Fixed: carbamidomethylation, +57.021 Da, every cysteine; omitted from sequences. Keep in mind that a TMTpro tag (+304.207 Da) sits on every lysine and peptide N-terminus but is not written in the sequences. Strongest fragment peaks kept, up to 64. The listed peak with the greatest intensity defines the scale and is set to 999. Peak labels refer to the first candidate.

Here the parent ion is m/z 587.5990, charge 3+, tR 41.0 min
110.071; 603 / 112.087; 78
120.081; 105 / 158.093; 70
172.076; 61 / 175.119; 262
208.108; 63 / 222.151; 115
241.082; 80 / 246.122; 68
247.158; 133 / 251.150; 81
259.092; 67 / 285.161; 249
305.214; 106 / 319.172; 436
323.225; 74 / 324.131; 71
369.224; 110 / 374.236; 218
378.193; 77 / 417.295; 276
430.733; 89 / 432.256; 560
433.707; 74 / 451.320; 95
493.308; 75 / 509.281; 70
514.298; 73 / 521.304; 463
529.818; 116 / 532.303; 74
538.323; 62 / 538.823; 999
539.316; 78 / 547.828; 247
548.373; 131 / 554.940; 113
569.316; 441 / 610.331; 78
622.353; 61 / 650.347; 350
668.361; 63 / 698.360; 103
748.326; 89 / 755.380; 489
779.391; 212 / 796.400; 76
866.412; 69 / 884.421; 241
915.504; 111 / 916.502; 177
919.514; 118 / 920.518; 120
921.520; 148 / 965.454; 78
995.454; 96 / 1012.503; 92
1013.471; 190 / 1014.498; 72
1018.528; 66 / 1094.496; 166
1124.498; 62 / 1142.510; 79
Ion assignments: {"y1 +R": 175.119, "y3 +GS": 319.172, "y4 +L": 432.256, "y5 +H": 569.316, "y5++": 285.161, "y6 +E": 698.360, "y7 +G": 755.380, "y7++": 378.193, "y8 +E": 884.421, "y9 +E": 1013.471, "y10 +E": 1142.510, "b3 +S(ph)FE": 748.326, "y1-NH3": 158.093, "y8-H2O": 866.412, "y8-H2O++": 433.707, "y9-H2O": 995.454, "y10-H2O": 1124.498, "b2-H3PO4": 521.304, "b3-H3PO4": 650.347, "b4-H3PO4": 779.391, "b6-H3PO4": 965.454, "b7-H3PO4": 1094.496, "precursor-H3PO4+++": 554.940, "int EE-H2O": 241.082, "int HL": 251.150, "int EE": 259.092, "int GEH": 324.131, "immonium H": 110.071, "immonium R-NH3": 112.087, "immonium F": 120.081, "intact tag": 305.214}
Potential peptides:
- S(ph)FEEEGEHLGSR, probability 0.99
Molecular formula: C65[13C]7H111N18[15N]2O29P | Intensity explained: 58% | Bond coverage: 9 of 11 | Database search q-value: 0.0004 | Organism: Homo sapiens | Precursor neutral mass: 1759.775 Da

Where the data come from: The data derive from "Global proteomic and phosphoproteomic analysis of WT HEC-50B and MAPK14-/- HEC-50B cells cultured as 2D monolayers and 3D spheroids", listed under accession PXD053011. The sample originates from Homo sapiens. Conditions of this sample: strain: HEC-50B; material: cells; time: 12 days culture; extract: phosphopeptides (Fe-NTA enrichment); mixed conditions: wild type and MAPK14 knockout, 2D monolayer and 3D spheroid; fraction: 2. Digestion protease: trypsin. The mass spectrometer used was Orbitrap Exploris 480, with HCD as the fragmentation method.